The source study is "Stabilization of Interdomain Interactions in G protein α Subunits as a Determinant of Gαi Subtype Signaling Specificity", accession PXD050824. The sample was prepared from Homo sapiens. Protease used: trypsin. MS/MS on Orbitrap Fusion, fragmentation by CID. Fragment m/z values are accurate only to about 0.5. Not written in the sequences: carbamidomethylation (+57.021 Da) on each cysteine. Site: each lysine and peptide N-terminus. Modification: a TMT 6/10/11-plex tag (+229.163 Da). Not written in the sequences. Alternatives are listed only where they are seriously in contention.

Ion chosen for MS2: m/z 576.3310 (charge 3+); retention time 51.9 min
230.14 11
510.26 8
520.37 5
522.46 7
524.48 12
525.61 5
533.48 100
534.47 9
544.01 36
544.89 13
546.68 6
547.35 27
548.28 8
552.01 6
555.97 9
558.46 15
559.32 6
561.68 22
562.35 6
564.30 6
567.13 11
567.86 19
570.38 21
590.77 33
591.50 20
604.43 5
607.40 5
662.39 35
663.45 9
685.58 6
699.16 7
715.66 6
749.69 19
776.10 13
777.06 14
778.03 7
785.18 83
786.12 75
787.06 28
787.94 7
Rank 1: TTDDKTSGSK (very high)
Mods: only the fixed ones; Chemical formula: C64[13C]12H130N15[15N]3O26; Monoisotopic mass: 1725.9717 Da; Explained intensity: 37%; Protein: Transmembrane protein 200A (TMEM200A, Q86VY9); Residues: 264-273; Taxon: Homo sapiens; Measured neutral mass: 1725.971 Da; Order not fixed by the main ion series: T2-D3, G8-K10
Ions assigned: 520.37 (y3); 607.40 (y4); 533.48 (y6++); 590.77 (y7++); 699.16 (y9++); 547.35 (b3); 662.39 (b4); 510.26 (b5++); 604.43 (b7++); 524.48 (y6-H2O++); 570.38 (prec-H2O+++); 548.28 (b3 isotope); 663.45 (b4 isotope)